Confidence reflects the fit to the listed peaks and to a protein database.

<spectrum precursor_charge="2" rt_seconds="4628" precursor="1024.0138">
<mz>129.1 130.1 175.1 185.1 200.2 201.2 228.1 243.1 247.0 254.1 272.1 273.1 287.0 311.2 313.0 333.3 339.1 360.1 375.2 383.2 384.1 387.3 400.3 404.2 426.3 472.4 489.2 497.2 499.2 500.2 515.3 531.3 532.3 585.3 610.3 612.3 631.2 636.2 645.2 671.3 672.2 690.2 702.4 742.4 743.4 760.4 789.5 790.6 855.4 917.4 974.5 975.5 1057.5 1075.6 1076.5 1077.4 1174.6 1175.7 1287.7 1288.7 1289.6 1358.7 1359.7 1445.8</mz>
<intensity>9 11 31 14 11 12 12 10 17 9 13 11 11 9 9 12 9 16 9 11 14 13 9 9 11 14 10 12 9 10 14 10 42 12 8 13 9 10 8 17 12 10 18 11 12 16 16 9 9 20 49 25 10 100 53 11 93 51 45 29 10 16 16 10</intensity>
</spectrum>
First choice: MDINGASAIVTGGASGIGAASAR [firm]
Modifications: none | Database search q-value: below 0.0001 | Source protein: Short-chain dehydrogenase/reductase SDR (MSMEI_0209, I7F4Z3) | Measured neutral mass: 2046.013 Da
Assigned peaks:
175.1	y1
228.1	y2-H2O
247.0	b2
333.3	y3
360.1	b3
404.2	y4
515.3	y6-NH3
531.3	b5
532.3	y6
585.3	b6-NH3
645.2	y7
671.3	b7-H2O
702.4	y8
742.4	b8-H2O
743.4	b8-NH3
760.4	b8
789.5	y9
790.6	y9 M+1
855.4	b9-H2O
917.4	y11
974.5	y12
975.5	y12 M+1
1075.6	y13
1076.5	y13 M+1
1174.6	y14
1175.7	y14 M+1
1287.7	y15
1288.7	y15 M+1
1358.7	y16
1359.7	y16 M+1
1445.8	y17

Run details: The biological material was derived from Mycolicibacterium smegmatis. The sample: material: whole cells; medium: Middlebrook 7H9; time: mid-exponential phase (OD600 0.8); genotype: nagA deletion mutant. The digestion used trypsin. Which instrument? Orbitrap Fusion. Fragment masses are of low resolution, good to about 0.5 m/z.